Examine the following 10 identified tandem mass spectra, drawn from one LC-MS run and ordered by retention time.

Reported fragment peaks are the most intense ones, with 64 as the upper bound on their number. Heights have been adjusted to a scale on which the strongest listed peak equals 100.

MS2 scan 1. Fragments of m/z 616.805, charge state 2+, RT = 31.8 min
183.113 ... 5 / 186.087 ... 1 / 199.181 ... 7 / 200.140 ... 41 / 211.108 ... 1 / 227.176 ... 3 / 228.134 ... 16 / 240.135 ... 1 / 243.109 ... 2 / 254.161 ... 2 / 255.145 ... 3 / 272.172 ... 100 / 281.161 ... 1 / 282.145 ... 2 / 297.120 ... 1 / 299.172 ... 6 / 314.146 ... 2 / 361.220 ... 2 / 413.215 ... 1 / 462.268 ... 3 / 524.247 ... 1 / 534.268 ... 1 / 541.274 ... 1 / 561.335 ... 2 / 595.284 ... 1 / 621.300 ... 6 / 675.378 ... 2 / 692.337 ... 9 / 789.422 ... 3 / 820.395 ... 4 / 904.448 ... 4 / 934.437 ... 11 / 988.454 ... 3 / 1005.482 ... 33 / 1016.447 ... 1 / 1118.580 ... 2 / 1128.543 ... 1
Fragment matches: 272.172 y2, 534.268 y4, 621.300 y5, 692.337 y6, 820.395 y7, 934.437 y8, 1005.482 y9, 228.134 b2, 299.172 b3, 413.215 b4, 541.274 b5, 254.161 y2-18, 255.145 y2-17, 988.454 y9-17, 211.108 b2-17, 281.161 b3-18, 282.145 b3-17, 524.247 b5-17, 595.284 b6-17, 200.140 a2, 186.087 internal AN, 243.109 internal NQ, 314.146 internal ANQ
Peptide matches: {"NIANQASFDPR": "99%"}
Molecular formula: C52H81N17O18; Theoretical neutral mass: 1231.5945 Da; Cleavages seen: 7 of 10; Species: Chlorobaculum tepidum
Likely co-fragmented peptide: ILTDNNVTSVR [z=2] - 227.176 b2, 361.220 y3, 462.268 y4, 561.335 y5, 675.378 y6, 789.422 y7, 904.448 y8, 1118.580 y10

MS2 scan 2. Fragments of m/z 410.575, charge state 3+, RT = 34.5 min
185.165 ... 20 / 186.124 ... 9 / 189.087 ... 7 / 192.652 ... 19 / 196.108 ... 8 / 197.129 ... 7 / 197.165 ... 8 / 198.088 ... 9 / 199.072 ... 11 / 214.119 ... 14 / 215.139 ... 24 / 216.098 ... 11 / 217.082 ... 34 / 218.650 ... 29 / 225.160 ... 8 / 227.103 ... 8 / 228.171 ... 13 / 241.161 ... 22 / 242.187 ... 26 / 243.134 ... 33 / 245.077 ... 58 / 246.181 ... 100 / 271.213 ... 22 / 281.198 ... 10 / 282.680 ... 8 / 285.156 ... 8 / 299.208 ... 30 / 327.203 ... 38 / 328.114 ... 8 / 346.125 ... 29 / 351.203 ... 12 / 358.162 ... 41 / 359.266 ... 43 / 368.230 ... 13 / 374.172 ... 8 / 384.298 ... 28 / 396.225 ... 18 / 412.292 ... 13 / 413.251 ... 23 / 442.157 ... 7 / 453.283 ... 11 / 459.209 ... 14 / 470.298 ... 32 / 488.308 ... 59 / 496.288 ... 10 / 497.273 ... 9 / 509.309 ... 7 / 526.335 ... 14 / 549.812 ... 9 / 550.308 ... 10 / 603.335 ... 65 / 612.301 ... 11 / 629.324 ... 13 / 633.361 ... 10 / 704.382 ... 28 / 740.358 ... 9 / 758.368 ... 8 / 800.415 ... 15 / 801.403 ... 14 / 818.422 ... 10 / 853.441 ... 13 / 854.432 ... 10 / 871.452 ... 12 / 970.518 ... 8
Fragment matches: 246.181 y2, 359.266 y3, 488.308 y4, 603.335 y5, 704.382 y6, 818.422 y7, 242.187 b2, 299.208 b3, 412.292 b4, 526.335 b5, 871.452 b8, 228.171 y2-18, 470.298 y4-18, 800.415 y7-18, 801.403 y7-17, 970.518 y9-18, 549.812 y10-18^2+, 550.308 y10-17^2+, 225.160 b2-17, 281.198 b3-18, 509.309 b5-17, 853.441 b8-18, 854.432 b8-17, 271.213 a3, 384.298 a4, 186.124 internal KG, 189.087 internal TD-28, 198.088 internal NT-18, 199.072 internal TD-18, 215.139 internal EL-28, 216.098 internal NT, 217.082 internal TD, 243.134 internal EL, 245.077 internal DE, 285.156 internal GIN, 328.114 internal TDE-18, 346.125 internal TDE, 358.162 internal DEL, 413.251 internal KGIN, 459.209 internal TDEL
Peptide matches: {"LKGINTDELVK": "99%"}
Molecular formula: C54H96N14O18; Theoretical neutral mass: 1228.7027 Da; Cleavages seen: 8 of 10; Species: Chlorobaculum tepidum

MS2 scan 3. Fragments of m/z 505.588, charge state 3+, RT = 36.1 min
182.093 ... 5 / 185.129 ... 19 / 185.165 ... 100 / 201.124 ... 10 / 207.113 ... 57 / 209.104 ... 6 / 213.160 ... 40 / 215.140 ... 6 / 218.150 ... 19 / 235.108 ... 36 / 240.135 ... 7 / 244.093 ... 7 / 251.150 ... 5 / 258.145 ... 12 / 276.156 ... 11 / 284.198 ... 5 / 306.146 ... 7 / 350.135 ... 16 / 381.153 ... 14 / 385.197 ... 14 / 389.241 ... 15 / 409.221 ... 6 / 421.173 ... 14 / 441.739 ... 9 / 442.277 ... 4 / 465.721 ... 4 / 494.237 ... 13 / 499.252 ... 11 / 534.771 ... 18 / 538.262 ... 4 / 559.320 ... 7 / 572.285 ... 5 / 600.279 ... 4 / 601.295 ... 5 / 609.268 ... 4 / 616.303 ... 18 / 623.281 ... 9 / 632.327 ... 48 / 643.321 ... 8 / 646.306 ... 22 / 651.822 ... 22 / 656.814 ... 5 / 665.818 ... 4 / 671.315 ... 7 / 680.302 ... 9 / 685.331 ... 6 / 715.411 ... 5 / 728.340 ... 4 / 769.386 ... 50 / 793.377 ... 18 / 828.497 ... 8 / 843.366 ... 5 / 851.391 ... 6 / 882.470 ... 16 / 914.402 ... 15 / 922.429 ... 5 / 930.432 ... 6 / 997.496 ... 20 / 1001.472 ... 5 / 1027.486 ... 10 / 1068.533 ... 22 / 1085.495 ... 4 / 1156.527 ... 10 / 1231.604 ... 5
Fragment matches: 218.150 y2, 646.306 y6, 793.377 y7, 930.432 y8, 465.721 y8^2+, 1001.472 y9, 601.295 y11^2+, 665.818 y12^2+, 185.129 b2, 201.124 y2-17, 656.814 y12-18^2+
Peptide matches: {"ALESIAHFPESDAK": "90%"}
Molecular formula: C67H103N17O23; Theoretical neutral mass: 1513.7413 Da; Cleavages seen: 7 of 13; Species: Chlorobaculum tepidum
Likely co-fragmented peptide: VLAYADLHGADLEK [z=3] - 213.160 b2, 276.156 y2, 284.198 b3, 389.241 y3, 632.327 y6, 769.386 y7, 882.470 y8, 997.496 y9, 1068.533 y10, 1231.604 y11

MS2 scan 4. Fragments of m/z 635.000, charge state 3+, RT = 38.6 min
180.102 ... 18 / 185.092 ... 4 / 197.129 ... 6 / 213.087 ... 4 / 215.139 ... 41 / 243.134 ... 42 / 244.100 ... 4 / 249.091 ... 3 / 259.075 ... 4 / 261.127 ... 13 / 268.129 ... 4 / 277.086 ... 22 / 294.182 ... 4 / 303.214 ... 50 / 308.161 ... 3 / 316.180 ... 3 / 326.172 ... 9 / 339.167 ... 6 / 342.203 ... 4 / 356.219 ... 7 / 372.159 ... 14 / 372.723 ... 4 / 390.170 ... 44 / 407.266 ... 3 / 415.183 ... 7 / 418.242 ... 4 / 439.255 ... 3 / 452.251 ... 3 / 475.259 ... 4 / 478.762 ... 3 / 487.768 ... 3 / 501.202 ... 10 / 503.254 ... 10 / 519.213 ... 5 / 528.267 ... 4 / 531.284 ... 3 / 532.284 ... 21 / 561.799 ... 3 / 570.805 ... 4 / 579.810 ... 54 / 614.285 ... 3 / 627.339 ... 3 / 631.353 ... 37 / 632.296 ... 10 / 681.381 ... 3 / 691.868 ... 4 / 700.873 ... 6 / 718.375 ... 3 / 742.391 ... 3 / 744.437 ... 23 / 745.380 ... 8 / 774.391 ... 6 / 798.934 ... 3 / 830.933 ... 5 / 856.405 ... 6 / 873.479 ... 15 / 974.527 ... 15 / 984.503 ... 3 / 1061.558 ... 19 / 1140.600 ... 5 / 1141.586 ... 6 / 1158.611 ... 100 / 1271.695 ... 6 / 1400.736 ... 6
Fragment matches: 303.214 y2, 418.242 y3, 532.284 y4, 631.353 y5, 316.180 y5^2+, 744.437 y6, 372.723 y6^2+, 873.479 y7, 974.527 y8, 487.768 y8^2+, 1061.558 y9, 531.284 y9^2+, 1158.611 y10, 579.810 y10^2+, 1271.695 y11, 1400.736 y12, 700.873 y12^2+, 774.391 y13^2+, 830.933 y14^2+, 243.134 b2, 356.219 b3, 503.254 b4, 632.296 b5, 745.380 b6, 478.762 y8-18^2+, 1140.600 y10-18, 1141.586 y10-17, 570.805 y10-18^2+, 691.868 y12-18^2+, 742.391 y13-64^2+, 798.934 y14-64^2+, 439.255 b4-64, 614.285 b5-18, 681.381 b6-64, 215.139 a2, 475.259 a4, 185.092 internal PS, 249.091 internal M[Oxidation]E-28, 259.075 internal M[Oxidation]E-18, 261.127 internal LM[Oxidation], 277.086 internal M[Oxidation]E, 342.203 internal EIV, 372.159 internal ELM[Oxidation]-18, 390.170 internal ELM[Oxidation], 415.183 internal PSTE, 519.213 internal ELM[Oxidation]E, 528.267 internal PSTEI, 627.339 internal PSTEIV
Peptide matches: {"IELM[Oxidation]ELPSTEIVNDKR": "99%"}
Molecular formula: C81H139N21O29S; Theoretical neutral mass: 1901.9768 Da; Cleavages seen: 13 of 15; Species: Chlorobaculum tepidum

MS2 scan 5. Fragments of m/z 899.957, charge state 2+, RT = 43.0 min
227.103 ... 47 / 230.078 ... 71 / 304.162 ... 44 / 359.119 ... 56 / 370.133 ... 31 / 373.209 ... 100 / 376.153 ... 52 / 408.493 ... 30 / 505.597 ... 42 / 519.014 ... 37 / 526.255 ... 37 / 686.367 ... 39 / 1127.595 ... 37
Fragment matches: 373.209 y3, 686.367 y6, 1127.595 y10, 230.078 b2, 359.119 b3, 227.103 internal EP
Peptide matches: {"NDELTVEQALALEPEK": "90%"}
Molecular formula: C77H127N19O30; Theoretical neutral mass: 1797.8996 Da; Cleavages seen: 5 of 15; Species: Chlorobaculum tepidum

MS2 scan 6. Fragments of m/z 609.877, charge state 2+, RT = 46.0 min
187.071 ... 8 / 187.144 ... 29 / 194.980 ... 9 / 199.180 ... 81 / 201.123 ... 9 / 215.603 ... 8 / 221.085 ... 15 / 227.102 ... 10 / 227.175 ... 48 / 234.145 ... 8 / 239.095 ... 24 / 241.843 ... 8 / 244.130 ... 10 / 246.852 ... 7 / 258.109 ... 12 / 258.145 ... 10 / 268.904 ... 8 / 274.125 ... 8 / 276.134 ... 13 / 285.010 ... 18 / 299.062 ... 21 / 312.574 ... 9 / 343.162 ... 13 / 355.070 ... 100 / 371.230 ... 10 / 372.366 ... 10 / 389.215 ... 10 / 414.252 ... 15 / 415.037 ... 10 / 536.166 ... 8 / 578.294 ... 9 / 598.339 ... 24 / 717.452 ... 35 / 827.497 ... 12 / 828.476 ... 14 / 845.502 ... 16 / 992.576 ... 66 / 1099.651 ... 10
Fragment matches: 234.145 y2, 717.452 y7, 845.502 y8, 992.576 y9, 227.175 b2, 827.497 y8-18, 828.476 y8-17, 414.252 y8-18^2+, 199.180 a2, 258.145 internal SGL, 371.230 internal SGLL, 389.215 internal IFQ
Peptide matches: {"IIFQSGLLLSK": "90%"}
Molecular formula: C58H99N13O15; Theoretical neutral mass: 1217.7384 Da; Cleavages seen: 4 of 10; Species: Chlorobaculum tepidum

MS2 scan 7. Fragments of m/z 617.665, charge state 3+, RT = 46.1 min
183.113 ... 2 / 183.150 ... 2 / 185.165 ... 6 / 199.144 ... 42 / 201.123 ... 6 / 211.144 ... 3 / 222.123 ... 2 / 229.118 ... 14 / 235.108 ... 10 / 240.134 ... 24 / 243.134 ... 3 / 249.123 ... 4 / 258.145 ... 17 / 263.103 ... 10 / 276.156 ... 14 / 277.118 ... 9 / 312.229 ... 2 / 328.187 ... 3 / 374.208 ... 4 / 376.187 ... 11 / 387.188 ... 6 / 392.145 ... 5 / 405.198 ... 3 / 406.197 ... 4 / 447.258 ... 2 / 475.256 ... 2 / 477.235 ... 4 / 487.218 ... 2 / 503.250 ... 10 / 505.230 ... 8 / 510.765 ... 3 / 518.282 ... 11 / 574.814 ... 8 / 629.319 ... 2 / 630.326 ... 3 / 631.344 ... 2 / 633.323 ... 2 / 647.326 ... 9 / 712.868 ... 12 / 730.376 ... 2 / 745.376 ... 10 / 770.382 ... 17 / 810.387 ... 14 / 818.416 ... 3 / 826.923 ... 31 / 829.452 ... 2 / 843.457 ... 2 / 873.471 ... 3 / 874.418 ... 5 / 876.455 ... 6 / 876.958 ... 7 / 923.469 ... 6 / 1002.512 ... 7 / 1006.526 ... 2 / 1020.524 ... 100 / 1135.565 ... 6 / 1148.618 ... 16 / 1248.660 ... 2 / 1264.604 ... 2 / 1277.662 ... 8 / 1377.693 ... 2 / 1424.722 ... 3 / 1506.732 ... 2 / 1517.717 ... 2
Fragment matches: 276.156 y2, 405.198 y3, 518.282 y4, 647.326 y5, 810.387 y6, 923.469 y7, 1020.524 y8, 510.765 y8^2+, 1148.618 y9, 574.814 y9^2+, 1277.662 y10, 1424.722 y11, 712.868 y11^2+, 770.382 y12^2+, 826.923 y13^2+, 876.455 y14^2+, 199.144 b2, 312.229 b3, 258.145 y2-18, 387.188 y3-18, 629.319 y5-18, 1002.512 y8-18, 630.326 y10-18^2+, 818.416 y13-17^2+, 183.150 internal PL-28, 201.123 internal LD-28, 211.144 internal PL, 229.118 internal LD, 235.108 internal DF-28, 243.134 internal EL, 249.123 internal FE-28, 263.103 internal DF, 277.118 internal FE, 328.187 internal VLD, 374.208 internal PLY, 376.187 internal LDF, 392.145 internal DFE, 406.197 internal LYE, 475.256 internal VLDF, 503.250 internal PLYE, 505.230 internal LDFE, 745.376 internal PLYELE, 876.958 y14^2+ iso1
Peptide matches: {"VVLDFEKPLYELEEK": "99%"}
Molecular formula: C87H135N17O27; Theoretical neutral mass: 1849.9713 Da; Cleavages seen: 13 of 14; Species: Chlorobaculum tepidum

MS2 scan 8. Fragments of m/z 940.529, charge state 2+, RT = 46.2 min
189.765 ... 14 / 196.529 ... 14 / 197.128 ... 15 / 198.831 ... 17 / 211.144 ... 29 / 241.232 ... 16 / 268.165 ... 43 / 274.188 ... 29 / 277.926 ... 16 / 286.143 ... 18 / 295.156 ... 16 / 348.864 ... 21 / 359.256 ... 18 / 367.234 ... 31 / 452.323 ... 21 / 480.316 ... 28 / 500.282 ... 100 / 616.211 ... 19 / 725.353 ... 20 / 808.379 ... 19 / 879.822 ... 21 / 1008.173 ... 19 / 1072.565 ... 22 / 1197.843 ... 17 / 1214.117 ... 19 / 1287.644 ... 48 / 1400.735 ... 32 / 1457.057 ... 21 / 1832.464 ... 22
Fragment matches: 274.188 y2, 500.282 y4, 1072.565 y10, 1287.644 y12, 1400.735 y13, 211.144 b2, 480.316 b5, 452.323 a5, 268.165 internal PVA, 367.234 internal PVAV
Peptide matches: {"IPVAVITNGSLLSDPEVR": "90%"}
Molecular formula: C83H142N22O27; Theoretical neutral mass: 1879.0415 Da; Cleavages seen: 6 of 17; Species: Chlorobaculum tepidum

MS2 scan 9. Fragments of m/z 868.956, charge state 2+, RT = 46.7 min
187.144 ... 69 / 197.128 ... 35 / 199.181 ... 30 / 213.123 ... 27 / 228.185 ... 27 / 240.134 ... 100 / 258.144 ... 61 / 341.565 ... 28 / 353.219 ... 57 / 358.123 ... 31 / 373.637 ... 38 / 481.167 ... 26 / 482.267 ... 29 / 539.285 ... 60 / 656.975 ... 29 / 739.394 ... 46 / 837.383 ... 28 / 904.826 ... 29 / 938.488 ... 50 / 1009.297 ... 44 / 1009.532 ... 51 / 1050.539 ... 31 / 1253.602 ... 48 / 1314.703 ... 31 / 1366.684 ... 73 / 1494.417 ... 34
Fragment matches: 482.267 y4, 539.285 y5, 739.394 y7, 938.488 y9, 1009.532 y10, 1253.602 y12, 1366.684 y13, 258.144 b3, 240.134 b3-18, 353.219 b4-18
Peptide matches: {"GVTLIEDAAQSLGATYK": "99%"}
Molecular formula: C76H125N19O27; Theoretical neutral mass: 1735.8992 Da; Cleavages seen: 8 of 16; Species: Chlorobaculum tepidum

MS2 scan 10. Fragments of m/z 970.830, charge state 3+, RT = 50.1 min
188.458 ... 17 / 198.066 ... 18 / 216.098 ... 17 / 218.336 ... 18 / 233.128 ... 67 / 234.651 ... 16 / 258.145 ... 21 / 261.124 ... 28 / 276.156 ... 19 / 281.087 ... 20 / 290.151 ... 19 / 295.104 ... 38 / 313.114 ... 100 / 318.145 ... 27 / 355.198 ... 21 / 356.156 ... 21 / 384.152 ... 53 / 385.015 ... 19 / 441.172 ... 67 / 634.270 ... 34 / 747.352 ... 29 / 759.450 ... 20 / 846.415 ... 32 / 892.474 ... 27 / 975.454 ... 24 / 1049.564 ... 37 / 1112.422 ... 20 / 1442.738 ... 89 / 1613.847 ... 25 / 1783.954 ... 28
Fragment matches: 276.156 y2, 634.270 y6, 747.352 y7, 846.415 y8, 975.454 y9, 1442.738 y13, 313.114 b3, 384.152 b4, 441.172 b5, 258.145 y2-18, 295.104 b3-18, 356.156 a4, 216.098 internal SGA, 233.128 internal PY-28, 261.124 internal PY, 318.145 internal GPY, 355.198 internal PEK
Peptide matches: {"[Gln->pyro-Glu]-QSNAGPYISGAVGLGLPEKLEVLGEGDEK": "90%"}
Molecular formula: C128H204N32O45; Theoretical neutral mass: 2909.4658 Da; Cleavages seen: 9 of 28; Species: Chlorobaculum tepidum

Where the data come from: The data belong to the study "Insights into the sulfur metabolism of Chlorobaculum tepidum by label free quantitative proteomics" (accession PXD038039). In terms of species, the sample is from Chlorobaculum tepidum TLS. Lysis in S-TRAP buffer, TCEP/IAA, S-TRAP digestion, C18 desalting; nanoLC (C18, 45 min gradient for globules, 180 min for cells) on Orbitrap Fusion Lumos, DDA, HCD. Experimental condition: material: extracellular sulfur globules; time: 40 hours post incubation. The proteins underwent trypsin digestion. Fragmentation technique: HCD.